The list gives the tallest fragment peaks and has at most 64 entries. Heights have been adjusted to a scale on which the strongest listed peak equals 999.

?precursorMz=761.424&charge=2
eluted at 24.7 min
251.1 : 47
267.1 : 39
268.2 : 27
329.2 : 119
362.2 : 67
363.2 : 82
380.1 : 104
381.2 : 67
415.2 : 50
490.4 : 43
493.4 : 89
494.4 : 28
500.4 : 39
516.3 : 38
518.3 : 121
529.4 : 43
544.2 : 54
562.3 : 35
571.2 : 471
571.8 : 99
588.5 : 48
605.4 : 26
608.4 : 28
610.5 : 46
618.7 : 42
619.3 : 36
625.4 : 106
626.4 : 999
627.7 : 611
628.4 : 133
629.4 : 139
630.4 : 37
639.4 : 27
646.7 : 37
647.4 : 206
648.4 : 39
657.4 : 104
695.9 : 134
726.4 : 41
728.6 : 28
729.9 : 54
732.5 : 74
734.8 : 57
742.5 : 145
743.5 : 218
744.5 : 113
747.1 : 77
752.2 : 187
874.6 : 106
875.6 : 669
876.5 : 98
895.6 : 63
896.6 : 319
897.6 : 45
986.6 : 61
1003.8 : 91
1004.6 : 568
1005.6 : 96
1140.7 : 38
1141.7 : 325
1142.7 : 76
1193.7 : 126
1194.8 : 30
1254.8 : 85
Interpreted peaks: 329.2 = y3; 529.4 = y5; 626.4 = y6; 875.6 = y8; 1004.6 = y9; 1141.7 = y10; 571.2 = y10^2+; 1254.8 = y11; 627.7 = y11^2+; 695.9 = y12^2+; 268.2 = b2; 518.3 = b4; 647.4 = b5; 896.6 = b7; 1193.7 = b10; 608.4 = y6-H2O; 986.6 = y9-H2O; 251.1 = b2-NH3; 363.2 = b3-H2O; 500.4 = b4-H2O; 629.4 = b5-H2O; 742.5 = b6-H2O; 743.5 = b6-NH3; 490.4 = a4; 619.3 = a5; 732.5 = a6; 752.2 = p-H2O^2+; 648.4 = b5 isotope; 876.5 = y8 isotope; 897.6 = b7 isotope; 1005.6 = y9 isotope; 1142.7 = y10 isotope; 1194.8 = b10 isotope
Top candidate: MK[Label:13C(6)15N(2)]LHELK[Label:13C(6)15N(2)]PAEGSR[Label:13C(6)15N(4)]
Assignment confidence: 99%
Molecular formula: C46[13C]18H110N12[15N]8O19S
Monoisotopic mass: 1520.8343 Da
Share of listed intensity explained: 76%
Cleavages seen: 8 of 12
Source protein: Large ribosomal subunit protein uL15 (rplO, A6QJ73)
Position in protein: 1-13
Neutral mass: 1520.833 Da
Residues whose order the peaks leave open: L6-K7, A9-E10, G11-R13

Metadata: The biological source of the sample is Staphylococcus aureus subsp. aureus str. Newman. Protease used: trypsin. The fragments were produced by CID. Fragment m/z values are accurate only to about 0.5.